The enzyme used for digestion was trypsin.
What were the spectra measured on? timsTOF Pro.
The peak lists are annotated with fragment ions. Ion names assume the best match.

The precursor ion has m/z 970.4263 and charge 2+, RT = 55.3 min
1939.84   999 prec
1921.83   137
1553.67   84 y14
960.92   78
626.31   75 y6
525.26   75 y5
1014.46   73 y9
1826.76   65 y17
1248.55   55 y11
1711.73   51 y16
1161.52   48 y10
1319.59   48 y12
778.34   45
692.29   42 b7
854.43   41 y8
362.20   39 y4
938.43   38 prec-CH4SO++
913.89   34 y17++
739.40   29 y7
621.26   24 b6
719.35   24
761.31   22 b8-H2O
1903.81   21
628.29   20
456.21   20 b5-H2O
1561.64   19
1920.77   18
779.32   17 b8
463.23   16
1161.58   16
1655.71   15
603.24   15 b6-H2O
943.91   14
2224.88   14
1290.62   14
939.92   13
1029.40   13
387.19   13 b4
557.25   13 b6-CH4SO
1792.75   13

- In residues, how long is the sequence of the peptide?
  It has 18 residues.

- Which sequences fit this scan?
  LDGTSM[+15.9949]ASFC[+57.0215]DLTYGGTK
Estimated probability: 0.99
Close rivals: none

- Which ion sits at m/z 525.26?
  m/z 525.26 is due to y5, that is, the last 5 residues (YGGTK), charge 1+.

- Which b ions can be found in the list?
  b4, b6, b7 and b8.

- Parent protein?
  Complement component 1, q subcomponent, C chain (c1qc, A0A673ZXS5, Salmo trutta), residues 189 to 206.

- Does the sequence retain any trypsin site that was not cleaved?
  None present.